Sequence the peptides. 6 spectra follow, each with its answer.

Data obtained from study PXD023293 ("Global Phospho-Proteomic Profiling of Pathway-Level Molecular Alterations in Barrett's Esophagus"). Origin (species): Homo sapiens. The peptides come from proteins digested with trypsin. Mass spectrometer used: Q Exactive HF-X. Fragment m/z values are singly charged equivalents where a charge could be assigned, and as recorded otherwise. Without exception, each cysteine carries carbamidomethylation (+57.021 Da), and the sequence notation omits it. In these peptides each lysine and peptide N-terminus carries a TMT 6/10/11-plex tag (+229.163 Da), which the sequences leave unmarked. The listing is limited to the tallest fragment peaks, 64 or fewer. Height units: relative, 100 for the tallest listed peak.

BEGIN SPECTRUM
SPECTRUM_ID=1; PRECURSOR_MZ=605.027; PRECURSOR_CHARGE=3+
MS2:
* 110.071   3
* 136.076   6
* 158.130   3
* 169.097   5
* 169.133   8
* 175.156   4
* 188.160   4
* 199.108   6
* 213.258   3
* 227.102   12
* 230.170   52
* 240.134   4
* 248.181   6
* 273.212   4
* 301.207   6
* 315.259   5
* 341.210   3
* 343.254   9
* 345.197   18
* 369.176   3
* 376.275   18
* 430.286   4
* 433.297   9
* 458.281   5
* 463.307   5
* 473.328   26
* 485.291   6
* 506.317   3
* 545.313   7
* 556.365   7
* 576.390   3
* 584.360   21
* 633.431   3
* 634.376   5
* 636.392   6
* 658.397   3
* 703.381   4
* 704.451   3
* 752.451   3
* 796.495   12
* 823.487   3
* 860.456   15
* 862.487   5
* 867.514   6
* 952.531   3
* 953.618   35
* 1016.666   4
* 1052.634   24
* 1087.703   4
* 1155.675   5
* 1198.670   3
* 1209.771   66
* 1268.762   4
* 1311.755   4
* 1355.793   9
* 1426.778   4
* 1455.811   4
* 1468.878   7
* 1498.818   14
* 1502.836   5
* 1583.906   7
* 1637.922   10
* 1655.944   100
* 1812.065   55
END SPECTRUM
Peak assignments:
  136.076 imm(Y)
  230.170 cleaved tag
  345.197 b1
  376.275 y1
  430.286 a2
  433.297 y2
  458.281 b2
  545.313 b3
  658.397 b4
  860.456 b6
  953.618 y4
  1155.675 y6
  1268.762 y7
  1355.793 y8
  1468.878 y9
Proposed sequence: DISLSDYKGK [almost certain]

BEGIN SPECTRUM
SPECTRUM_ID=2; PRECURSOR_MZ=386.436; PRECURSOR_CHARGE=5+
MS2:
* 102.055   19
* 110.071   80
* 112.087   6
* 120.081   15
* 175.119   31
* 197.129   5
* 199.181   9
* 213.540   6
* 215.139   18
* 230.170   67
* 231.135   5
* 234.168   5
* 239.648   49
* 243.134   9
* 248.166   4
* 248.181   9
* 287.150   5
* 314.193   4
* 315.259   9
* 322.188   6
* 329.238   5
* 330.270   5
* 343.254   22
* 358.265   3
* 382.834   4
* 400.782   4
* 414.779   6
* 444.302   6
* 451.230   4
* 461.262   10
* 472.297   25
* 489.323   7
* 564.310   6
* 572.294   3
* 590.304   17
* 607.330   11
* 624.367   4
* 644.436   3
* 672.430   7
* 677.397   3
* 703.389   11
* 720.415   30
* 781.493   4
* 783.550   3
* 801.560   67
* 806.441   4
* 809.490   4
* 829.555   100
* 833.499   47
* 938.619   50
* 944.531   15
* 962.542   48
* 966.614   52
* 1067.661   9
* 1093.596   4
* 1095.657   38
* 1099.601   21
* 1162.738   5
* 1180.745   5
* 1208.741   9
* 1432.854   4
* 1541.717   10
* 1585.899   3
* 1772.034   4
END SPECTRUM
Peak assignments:
  102.055 imm(E)
  110.071 imm(H)
  112.087 imm(R-NH3)
  120.081 imm(F)
  175.119 y1
  215.139 int. EL-CO
  230.170 cleaved tag
  231.135 y3-NH3^2
  239.648 y3^2
  243.134 int. EL
  314.193 y2-NH3
  315.259 a1
  343.254 b1
  382.834 parent-H2O^5
  444.302 a2
  461.262 y3-NH3
  472.297 b2
  590.304 y4-NH3
  607.330 y4
  624.367 int. EKH
  703.389 y5-NH3
  720.415 y5
  801.560 a3
  829.555 b3
  833.499 y6
  938.619 a4
  944.531 y7-H2O
  962.542 y7
  966.614 b4
  1067.661 a5
  1095.657 b5
  1099.601 y8
  1180.745 a6
  1208.741 b6
  1432.854 b8-H2O
  1585.899 y10
Proposed sequence: LEKHELIEFRR [almost certain]

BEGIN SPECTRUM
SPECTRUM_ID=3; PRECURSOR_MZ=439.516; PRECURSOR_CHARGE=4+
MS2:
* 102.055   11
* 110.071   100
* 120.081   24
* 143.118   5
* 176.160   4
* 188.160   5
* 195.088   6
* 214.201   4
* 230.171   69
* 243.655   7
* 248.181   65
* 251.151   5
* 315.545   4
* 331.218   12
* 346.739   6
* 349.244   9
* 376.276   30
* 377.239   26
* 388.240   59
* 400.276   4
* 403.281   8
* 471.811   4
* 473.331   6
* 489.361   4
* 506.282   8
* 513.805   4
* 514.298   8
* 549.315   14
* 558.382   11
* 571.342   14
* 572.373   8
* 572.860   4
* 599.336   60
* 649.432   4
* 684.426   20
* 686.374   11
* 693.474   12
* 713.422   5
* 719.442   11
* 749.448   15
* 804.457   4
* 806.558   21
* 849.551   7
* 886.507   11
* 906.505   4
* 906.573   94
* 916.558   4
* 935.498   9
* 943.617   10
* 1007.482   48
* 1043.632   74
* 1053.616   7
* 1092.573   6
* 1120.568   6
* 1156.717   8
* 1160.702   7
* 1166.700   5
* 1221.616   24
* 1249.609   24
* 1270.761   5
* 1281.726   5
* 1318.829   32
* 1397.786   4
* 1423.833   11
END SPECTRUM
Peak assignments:
  110.071 imm(H)
  120.081 imm(F)
  195.088 int. HG
  230.171 cleaved tag
  251.151 int. LH
  331.218 b1
  376.276 y1
  388.240 b2
  513.805 y7-NH3^2
  571.342 a4
  572.373 y3-NH3
  599.336 b4
  719.442 y4-NH3
  849.551 y5
  906.505 b7
  906.573 y6
  1043.632 y7
  1156.717 y8
  1270.761 y9
Proposed sequence: TGPNLHGLFGRK [almost certain]

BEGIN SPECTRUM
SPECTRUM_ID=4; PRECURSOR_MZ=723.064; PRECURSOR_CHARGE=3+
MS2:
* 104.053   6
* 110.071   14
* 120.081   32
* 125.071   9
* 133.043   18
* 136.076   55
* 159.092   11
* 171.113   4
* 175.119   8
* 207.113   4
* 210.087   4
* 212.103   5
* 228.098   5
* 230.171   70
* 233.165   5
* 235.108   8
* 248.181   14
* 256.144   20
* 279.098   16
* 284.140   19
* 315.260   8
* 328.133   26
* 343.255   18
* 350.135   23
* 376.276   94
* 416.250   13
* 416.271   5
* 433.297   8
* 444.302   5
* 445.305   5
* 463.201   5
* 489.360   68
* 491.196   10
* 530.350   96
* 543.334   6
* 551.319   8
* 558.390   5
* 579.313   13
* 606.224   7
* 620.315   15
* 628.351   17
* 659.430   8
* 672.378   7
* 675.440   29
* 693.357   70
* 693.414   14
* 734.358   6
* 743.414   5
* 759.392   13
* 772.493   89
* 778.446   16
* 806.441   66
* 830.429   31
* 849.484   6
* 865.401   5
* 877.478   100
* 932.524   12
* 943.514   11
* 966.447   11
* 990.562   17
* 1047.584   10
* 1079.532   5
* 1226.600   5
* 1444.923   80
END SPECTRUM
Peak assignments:
  133.043 imm(C(cam))
  136.076 imm(Y)
  159.092 imm(W)
  171.113 int. IG
  230.171 cleaved tag
  256.144 int. PW-CO
  284.140 int. PW
  376.276 y1
  416.250 b1
  489.360 y2
  551.319 a2
  579.313 b2
  672.378 y10-H2O^2
  675.440 y3
  693.357 b3
  772.493 y4
  778.446 a4
  806.441 b4
  849.484 a5
  877.478 b5
  932.524 y5
  990.562 b6
  1047.584 b7
Proposed sequence: WYNLAIGSTCPWLK [almost certain]

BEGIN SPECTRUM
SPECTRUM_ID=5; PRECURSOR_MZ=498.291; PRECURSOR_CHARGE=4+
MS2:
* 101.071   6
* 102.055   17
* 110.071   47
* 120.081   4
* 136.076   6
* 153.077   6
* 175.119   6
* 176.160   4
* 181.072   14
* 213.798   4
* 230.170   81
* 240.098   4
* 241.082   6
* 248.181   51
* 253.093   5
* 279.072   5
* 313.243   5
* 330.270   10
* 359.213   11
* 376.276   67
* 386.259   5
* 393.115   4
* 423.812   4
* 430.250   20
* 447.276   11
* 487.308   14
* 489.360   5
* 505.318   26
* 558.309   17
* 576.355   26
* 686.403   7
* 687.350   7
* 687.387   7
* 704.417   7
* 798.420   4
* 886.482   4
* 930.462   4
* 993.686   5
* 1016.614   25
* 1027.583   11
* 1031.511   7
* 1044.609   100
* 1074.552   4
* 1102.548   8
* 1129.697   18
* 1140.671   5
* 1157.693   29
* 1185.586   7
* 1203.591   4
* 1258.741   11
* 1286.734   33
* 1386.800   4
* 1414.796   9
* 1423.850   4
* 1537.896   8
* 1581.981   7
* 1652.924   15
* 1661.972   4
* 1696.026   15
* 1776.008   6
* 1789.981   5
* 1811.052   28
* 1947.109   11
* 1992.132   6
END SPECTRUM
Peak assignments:
  101.071 imm(Q)
  102.055 imm(E)
  230.170 cleaved tag
  359.213 b1
  376.276 y1
  430.250 b2
  487.308 y2-H2O
  505.318 y2
  558.309 b3
  576.355 y3
  686.403 y4-H2O
  687.350 b4
  687.387 y4-NH3
  704.417 y4
  1016.614 a5
  1027.583 b5-NH3
  1044.609 b5
  1129.697 a6
  1140.671 b6-NH3
  1157.693 b6
  1258.741 a7
  1286.734 b7
  1386.800 a8
  1414.796 b8
Proposed sequence: EAQEKLEQAEK [almost certain]

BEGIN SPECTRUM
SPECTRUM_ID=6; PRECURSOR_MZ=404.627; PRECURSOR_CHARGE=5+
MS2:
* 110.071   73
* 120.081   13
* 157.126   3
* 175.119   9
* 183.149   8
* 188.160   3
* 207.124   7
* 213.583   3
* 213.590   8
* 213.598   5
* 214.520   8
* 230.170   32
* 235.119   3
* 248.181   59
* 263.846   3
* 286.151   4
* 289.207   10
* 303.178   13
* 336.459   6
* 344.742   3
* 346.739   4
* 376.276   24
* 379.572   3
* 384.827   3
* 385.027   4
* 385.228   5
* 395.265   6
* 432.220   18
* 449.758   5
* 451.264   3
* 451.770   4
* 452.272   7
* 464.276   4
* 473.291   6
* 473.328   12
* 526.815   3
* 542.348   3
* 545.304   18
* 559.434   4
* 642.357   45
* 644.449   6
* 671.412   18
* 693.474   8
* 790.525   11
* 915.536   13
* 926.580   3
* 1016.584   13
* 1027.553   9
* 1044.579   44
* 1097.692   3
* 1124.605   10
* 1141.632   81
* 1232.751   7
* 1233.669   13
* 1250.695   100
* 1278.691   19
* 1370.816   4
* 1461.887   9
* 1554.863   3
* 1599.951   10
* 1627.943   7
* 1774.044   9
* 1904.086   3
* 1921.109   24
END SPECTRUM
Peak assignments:
  110.071 imm(H)
  120.081 imm(F)
  175.119 y1
  207.124 int. PH-CO
  230.170 cleaved tag
  235.119 int. PH
  286.151 y2-NH3
  303.178 y2
  432.220 y3
  449.758 b5-NH3^2
  545.304 y4
  642.357 y5
  915.536 b5
  1016.584 a6
  1027.553 b6-NH3
  1044.579 b6
  1124.605 b7-NH3
  1141.632 b7
  1250.695 a8
  1278.691 b8
Proposed sequence: RRFPEEPHVPLEQR [almost certain]